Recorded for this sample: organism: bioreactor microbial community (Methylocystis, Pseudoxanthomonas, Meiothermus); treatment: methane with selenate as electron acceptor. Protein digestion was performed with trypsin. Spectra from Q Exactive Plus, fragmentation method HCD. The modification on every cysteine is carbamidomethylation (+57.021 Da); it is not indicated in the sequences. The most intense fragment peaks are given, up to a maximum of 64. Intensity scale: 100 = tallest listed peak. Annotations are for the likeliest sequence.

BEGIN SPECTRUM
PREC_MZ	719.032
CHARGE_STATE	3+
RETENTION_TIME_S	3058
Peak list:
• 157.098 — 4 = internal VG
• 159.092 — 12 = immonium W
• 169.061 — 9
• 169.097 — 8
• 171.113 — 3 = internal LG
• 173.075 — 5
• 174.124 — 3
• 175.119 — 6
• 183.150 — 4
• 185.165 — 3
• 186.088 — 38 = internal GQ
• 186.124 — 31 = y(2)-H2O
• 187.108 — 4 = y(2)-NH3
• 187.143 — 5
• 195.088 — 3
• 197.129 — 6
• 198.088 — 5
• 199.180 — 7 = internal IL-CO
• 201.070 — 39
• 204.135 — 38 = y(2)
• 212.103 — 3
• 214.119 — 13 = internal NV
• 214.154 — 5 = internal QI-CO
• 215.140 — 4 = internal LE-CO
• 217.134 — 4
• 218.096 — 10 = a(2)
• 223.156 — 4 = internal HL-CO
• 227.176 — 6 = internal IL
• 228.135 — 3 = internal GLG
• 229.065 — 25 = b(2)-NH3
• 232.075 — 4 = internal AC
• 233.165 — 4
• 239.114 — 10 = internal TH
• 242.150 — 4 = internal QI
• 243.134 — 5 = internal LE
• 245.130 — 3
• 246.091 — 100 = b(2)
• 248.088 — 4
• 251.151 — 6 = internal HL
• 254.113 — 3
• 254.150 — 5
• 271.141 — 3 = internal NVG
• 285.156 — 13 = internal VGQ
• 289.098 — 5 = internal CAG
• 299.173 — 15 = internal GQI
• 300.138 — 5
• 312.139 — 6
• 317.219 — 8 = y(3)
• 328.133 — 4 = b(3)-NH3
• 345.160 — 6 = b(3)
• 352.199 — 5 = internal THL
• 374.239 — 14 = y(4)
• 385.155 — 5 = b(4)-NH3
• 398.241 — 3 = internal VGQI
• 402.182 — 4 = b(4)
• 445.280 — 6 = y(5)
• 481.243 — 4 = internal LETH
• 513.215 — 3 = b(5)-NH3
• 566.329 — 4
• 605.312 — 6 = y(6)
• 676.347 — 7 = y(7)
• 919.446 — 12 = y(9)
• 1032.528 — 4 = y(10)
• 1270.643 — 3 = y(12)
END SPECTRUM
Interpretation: MNVGQILETHLGWACAGLGK
How sure: confident, 99%
Lower-ranked matches: -
Modifications: only the fixed ones
Monoisotopic mass: 2154.0714 Da
Share of listed intensity explained: 77%
Cleavages seen: 12 of 19
Stretches of unproven order: M1-N2, Q5-E8, T9-H10, G12-W13, G19-K20